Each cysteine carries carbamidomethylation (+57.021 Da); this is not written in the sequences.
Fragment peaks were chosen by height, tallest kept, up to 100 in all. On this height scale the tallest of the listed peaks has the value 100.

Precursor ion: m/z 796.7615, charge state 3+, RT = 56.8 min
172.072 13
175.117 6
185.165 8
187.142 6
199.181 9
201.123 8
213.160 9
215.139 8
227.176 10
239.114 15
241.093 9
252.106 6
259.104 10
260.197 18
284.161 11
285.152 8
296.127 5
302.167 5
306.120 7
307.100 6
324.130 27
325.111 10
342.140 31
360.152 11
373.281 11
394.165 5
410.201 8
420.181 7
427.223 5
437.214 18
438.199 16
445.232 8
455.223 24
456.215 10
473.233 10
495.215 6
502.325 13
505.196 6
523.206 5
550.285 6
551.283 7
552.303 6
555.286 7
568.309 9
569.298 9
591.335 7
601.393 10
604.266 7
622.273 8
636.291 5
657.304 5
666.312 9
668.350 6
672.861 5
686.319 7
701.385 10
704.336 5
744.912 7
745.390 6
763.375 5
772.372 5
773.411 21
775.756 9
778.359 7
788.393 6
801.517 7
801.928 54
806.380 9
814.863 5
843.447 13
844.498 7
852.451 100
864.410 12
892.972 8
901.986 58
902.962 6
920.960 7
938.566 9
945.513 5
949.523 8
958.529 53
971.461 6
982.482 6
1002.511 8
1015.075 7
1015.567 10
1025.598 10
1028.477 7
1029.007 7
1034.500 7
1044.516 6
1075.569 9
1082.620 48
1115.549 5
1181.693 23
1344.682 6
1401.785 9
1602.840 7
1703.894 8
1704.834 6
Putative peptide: GNSTILVTGGSGYVGSHTVVELLK, probability 99%
Mods: none | Chemical formula: C105H174N28O35 | Precursor error: -2.9 ppm | Backbone bonds with an ion: 20 of 23 | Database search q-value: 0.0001 | Protein match: UDP-glucose 4-epimerase (PSYICH_LOCUS11013, A0A9P0D273) | Order taken from the database: G1-N2, T18-V19, L23-K24
Fragment annotation:
- 260.197: y2+
- 373.281: y3+
- 187.142: y3++
- 502.325: y4+
- 601.393: y5+
- 801.517: y7+
- 938.566: y8+
- 1025.598: y9+
- 1082.620: y10+
- 1181.693: y11+
- 1401.785: y13+
- 701.385: y13++
- 744.912: y14++
- 773.411: y15++
- 1602.840: y16+
- 801.928: y16++
- 1703.894: y17+
- 852.451: y17++
- 901.986: y18++
- 958.529: y19++
- 1015.075: y20++
- 172.072: b2+
- 259.104: b3+
- 360.152: b4+
- 473.233: b5+
- 843.447: b9+
- 1044.516: b12+
- 892.972: y18-H2O++
- 949.523: y19-H2O++
- 241.093: b3-H2O+
- 342.140: b4-H2O+
- 455.223: b5-H2O+
- 456.215: b5-NH3+
- 568.309: b6-H2O+
- 569.298: b6-NH3+
- 185.165: LV-CO internal
- 199.181: IL-CO internal
- 201.123: VT internal
- 213.160: LV internal
- 215.139: TI internal
- 227.176: IL internal
- 239.114: HT internal

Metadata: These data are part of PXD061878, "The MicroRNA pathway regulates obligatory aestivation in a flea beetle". The sample was obtained from Psylliodes chrysocephalus. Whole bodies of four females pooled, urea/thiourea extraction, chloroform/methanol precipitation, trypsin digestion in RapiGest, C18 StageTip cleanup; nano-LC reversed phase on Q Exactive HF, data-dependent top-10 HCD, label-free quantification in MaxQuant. Sample details: material: whole body, adult females (pool of 4). The protease used was trypsin. Fragmentation was carried out by HCD.